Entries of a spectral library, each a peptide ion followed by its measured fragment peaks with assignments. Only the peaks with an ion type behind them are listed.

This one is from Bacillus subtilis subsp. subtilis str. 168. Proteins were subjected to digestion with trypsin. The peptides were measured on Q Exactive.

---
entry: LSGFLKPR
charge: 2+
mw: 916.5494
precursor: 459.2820
x: [120.081,173.128,175.119,201.124,240.134,272.171,292.129,359.225,400.265,402.739,513.349,660.415,717.444,804.471]
rel: [67,53,41,25,26,41,19,16,39,52,60,15,69,100]
label: ["immonium F","a2","y1","b2","b3-H2O","y2","internal SGF","y6²⁺","y3","y7²⁺","y4","y5","y6","y7"]
Estimated confidence: high

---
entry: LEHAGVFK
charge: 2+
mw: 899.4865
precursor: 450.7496
x: [102.056,110.072,120.081,129.066,129.102,130.087,147.113,157.098,181.109,209.104,215.139,228.135,243.134,249.098,261.156,266.126,267.109,276.172,294.181,362.183,365.194,380.193,385.202,508.250,521.308,579.326,607.319,658.366,769.402,787.406]
rel: [11,69,59,2,83,58,81,2,5,24,50,9,14,6,20,9,10,7,41,8,35,16,12,12,40,4,22,100,3,11]
label: ["immonium E","immonium H","immonium F","internal AG","y1-H2O","y1-NH3","y1","internal GV","internal HA-CO","internal HA","a2","internal AGV","b2","internal EH-H2O","y5²⁺","internal HAG","internal EH","y2-H2O","y2","b3-H2O","internal HAGV","b3","y7-H2O²⁺","b5","y5","a6","b6","y6","y7-H2O","y7"]
Estimated confidence: high

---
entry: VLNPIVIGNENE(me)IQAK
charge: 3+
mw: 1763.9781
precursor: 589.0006
x: [102.055,129.102,185.165,201.124,213.160,218.150,310.214,325.187,327.200,329.176,346.208,407.231,423.293,424.259,459.293,509.347,537.340,602.351,619.376,636.407,716.391,845.431,959.475,1016.509,1129.583]
rel: [14,39,100,7,54,30,38,36,44,35,33,9,8,23,29,9,30,19,8,21,31,10,5,22,11]
label: ["immonium E","y1-H2O","a2","y2-NH3","b2","y2","internal PIV","internal LNP","b3","y3-NH3","y3","b4-NH3","internal PIVI","b4","y4","a5","b5","y5","b6-NH3","b6","y6","y7","y8","y9","y10"]
Estimated confidence: fairly high

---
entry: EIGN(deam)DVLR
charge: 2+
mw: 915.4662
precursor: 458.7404
x: [102.055,112.087,145.061,158.093,171.113,173.056,175.119,185.165,203.067,213.160,215.139,225.124,231.062,243.133,271.176,288.083,288.203,309.168,387.272,502.299,512.200,617.326,656.336,657.323,674.348]
rel: [7,2,5,4,2,9,44,2,1,1,85,18,6,8,5,16,32,4,50,41,2,15,4,5,100]
label: ["a1","immonium R-NH3","internal GN(deam)-CO","y1-NH3","internal IG","internal GN(deam)","y1","internal VL-CO","internal N(deam)D-CO","internal VL","a2","b2-H2O","internal N(deam)D","b2","y2-NH3","internal GN(deam)D","y2","y5²⁺","y3","y4","b5-H2O","y5","y6-H2O","y6-NH3","y6"]
Estimated confidence: high

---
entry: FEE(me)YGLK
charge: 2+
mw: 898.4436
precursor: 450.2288
x: [102.055,120.081,129.103,130.087,136.076,147.113,221.092,249.124,260.197,273.109,277.119,317.219,346.140,364.151,480.284,493.197,605.329,623.341,734.373,752.382]
rel: [3,100,10,8,8,15,1,21,3,2,6,9,4,4,7,1,3,11,4,11]
label: ["immonium E","immonium F","y1-H2O","y1-NH3","immonium Y","y1","internal YG","a2","y2","internal EE(me)","b2","y3","internal E(me)YG-H2O","internal E(me)YG","y4","internal EE(me)YG","y5-H2O","y5","y6-H2O","y6"]
Estimated confidence: fairly high